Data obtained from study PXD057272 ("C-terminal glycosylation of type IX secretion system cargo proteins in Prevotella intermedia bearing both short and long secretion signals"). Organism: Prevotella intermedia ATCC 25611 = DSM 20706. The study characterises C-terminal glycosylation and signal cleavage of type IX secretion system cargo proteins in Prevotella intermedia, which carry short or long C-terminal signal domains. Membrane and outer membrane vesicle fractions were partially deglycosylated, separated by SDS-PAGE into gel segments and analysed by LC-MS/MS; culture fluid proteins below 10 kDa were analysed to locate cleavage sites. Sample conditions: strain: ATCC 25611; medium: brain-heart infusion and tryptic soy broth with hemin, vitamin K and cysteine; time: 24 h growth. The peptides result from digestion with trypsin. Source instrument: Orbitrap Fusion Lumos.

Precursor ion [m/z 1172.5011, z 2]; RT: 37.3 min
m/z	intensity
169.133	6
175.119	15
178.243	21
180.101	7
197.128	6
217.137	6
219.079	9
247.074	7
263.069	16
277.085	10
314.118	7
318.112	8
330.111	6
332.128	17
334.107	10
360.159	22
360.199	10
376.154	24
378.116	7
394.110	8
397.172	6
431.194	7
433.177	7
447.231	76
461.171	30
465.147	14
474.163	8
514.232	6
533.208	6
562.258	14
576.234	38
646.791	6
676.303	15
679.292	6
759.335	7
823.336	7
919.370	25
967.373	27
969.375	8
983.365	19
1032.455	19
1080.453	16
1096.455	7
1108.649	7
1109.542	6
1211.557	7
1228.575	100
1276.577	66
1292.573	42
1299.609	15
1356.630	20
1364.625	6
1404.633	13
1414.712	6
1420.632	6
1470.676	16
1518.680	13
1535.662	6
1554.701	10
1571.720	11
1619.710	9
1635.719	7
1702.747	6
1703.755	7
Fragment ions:
mz,ion
175.119,y1 +R
360.199,y4 +GGA
447.231,y5 +S
562.258,y6 +D
676.303,y7 +N
823.336,y8 +M(ox)
983.365,y9 +C(cam)
1096.455,y10 +I
1292.573,y12 +PV
646.791,y12^2+
1420.632,y14 +GA
1635.719,y16 +TN
360.159,b3 +IMD
759.335,y8-64
919.370,y9-64
1032.455,y10-64
1228.575,y12-64
1299.609,y13-64
1356.630,y14-64
1470.676,y15-64
1571.720,y16-64
217.137,a2
318.112,internal DMA
378.116,internal MDM
465.147,internal DMAM(ox)
Best hit: IMDMAM(ox)TNGAPVIC(cam)M(ox)NDSGGAR, very weak or IMDM(ox)AM(ox)TNGAPVIC(cam)MNDSGGAR, very weak or IM(ox)DMAM(ox)TNGAPVIC(cam)MNDSGGAR, very weak or IM(ox)DM(ox)AMTNGAPVIC(cam)MNDSGGAR, very weak